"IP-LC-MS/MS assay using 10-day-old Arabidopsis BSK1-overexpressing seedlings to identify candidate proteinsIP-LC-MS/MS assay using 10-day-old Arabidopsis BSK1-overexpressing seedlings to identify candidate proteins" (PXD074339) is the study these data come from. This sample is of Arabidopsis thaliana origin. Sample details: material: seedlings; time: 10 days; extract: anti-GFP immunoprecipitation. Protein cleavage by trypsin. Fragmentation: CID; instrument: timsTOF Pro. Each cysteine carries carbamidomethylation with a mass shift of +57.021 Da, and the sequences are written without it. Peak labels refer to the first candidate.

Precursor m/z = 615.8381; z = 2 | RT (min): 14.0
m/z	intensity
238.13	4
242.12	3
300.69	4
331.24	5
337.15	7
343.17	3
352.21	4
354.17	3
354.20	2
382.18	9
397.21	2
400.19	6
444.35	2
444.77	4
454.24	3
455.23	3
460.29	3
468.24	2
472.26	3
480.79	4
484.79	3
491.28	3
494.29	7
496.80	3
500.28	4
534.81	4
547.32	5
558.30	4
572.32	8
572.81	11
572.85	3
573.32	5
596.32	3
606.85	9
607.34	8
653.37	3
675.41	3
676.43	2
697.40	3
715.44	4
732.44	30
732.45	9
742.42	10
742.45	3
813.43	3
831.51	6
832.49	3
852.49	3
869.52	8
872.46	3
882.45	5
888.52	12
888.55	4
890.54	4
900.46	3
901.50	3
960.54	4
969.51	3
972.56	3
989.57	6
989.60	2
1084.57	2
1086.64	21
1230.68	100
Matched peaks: 242.12 [b3+], 331.24 [y3+], 343.17 [b4+], 382.18 [b5-H2O+], 400.19 [b5+], 444.77 [y9++], 460.29 [y4+], 534.81 [y11-H2O++], 547.32 [y5+], 572.32 [y12++], 607.34 [prec-NH3++], 675.41 [y6+], 732.44 [y7+], 831.51 [y8+], 872.46 [a10+], 882.45 [b10-H2O+], 888.52 [y9+], 900.46 [b10+], 972.56 [y10-NH3+], 989.57 [y10+], 1084.57 [b12+], 1086.64 [y11+], 1230.68 [prec+]
Candidate sequences: {"SGPTGVGKSELAK": "near certain"}
Modifications: none
Precursor error: +0.1 ppm
Intensity explained: 59%
Bond coverage: 11 of 12
Peptide ends: one end was not made by the enzyme
Residues the ladder does not order: L11-A12